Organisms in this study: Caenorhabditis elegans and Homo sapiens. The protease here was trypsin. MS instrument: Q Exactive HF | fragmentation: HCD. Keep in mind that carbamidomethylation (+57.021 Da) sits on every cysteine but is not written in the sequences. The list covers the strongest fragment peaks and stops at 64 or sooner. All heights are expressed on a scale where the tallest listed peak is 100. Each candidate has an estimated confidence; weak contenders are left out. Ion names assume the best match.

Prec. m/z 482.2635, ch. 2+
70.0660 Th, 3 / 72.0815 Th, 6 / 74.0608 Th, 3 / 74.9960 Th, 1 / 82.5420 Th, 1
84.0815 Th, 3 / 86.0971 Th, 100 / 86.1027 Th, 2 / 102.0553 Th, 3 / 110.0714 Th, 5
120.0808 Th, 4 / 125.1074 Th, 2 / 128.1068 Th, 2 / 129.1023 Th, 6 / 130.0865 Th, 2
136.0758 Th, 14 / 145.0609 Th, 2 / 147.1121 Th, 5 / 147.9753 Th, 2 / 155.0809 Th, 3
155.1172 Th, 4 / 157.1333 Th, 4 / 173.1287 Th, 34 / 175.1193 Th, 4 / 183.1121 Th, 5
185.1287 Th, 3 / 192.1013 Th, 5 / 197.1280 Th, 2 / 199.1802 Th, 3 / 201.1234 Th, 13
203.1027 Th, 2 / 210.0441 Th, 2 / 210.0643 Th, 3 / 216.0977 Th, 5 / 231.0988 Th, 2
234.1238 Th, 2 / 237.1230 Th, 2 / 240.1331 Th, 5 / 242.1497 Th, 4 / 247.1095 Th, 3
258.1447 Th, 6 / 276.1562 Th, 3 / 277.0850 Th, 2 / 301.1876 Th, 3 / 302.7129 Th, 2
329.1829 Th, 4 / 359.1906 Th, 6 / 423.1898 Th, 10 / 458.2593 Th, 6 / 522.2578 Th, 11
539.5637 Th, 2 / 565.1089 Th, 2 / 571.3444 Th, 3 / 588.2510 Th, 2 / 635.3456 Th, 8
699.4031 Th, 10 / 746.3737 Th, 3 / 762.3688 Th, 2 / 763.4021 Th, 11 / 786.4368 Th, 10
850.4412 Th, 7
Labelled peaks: 86.0971: Imm-L/I; 173.1287: a2+; 201.1234: b2+; 522.2578: y4+; 763.4021: y7+; 423.1898: y3+; 786.4368: y8-CH4SO+; 699.4031: y7-CH4SO+; 635.3456: y5+; 850.4412: y8+; 359.1906: y3-CH4SO+; 458.2593: y4-CH4SO+; 129.1023: y1-H2O+; 258.1447: b3+; 72.0815: Imm-V; 147.1121: y1+; 240.1331: b3-H2O+; 216.0977: internal SGA; 183.1121: b2-H2O+; 157.1333: internal AI-CO; 242.1497: internal GAI; 329.1829: b4+; 301.1876: a4+; 185.1287: internal AI; 571.3444: y5-CH4SO+; 247.1095: internal VM[+15.9949]; 276.1562: y2+; 84.0815: Imm-K-NH3; 102.0553: Imm-E; 746.3737: y7-NH3+; 130.0865: y1-NH3+; 145.0609: internal SG; 277.0850: internal M[+15.9949]E
Suggested sequence: LSGAIVM[+15.9949]EK - almost certain
Molecular formula: C41H74N10O14S | Error: +1.8 ppm | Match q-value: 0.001 | Protein's organism: Caenorhabditis elegans | Measured neutral mass: 962.512 Da | Residues the ladder does not order: none